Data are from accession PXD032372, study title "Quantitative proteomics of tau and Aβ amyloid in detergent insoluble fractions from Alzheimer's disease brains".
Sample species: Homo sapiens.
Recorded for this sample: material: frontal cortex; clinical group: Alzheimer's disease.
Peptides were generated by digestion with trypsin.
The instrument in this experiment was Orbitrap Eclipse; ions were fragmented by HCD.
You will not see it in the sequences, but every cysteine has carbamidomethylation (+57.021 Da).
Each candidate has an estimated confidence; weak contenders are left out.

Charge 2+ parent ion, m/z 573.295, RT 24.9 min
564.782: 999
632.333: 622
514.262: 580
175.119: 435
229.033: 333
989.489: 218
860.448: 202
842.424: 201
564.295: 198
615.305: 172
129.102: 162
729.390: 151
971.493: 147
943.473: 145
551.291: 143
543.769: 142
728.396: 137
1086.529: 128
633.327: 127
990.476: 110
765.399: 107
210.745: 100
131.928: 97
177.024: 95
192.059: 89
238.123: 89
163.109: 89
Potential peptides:
1) REIDTLNER (high)
Modifications: none
Theoretical neutral mass: 1144.5836 Da
Intensity explained: 65%
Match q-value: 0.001
Protein match: WD repeat-containing protein 37 (WDR37, Q9Y2I8)
Position in protein: 81-89
Species: Homo sapiens
Fragment annotation: y1 (175.12) | b4 (514.26) | p-H2O²⁺ (564.30) | p-NH3²⁺ (564.78) | b5 (615.31) | y5 (632.33) | b6 (728.40) | b7 (842.42) | y7 (860.45) | b8 (971.49) | y8 (989.49)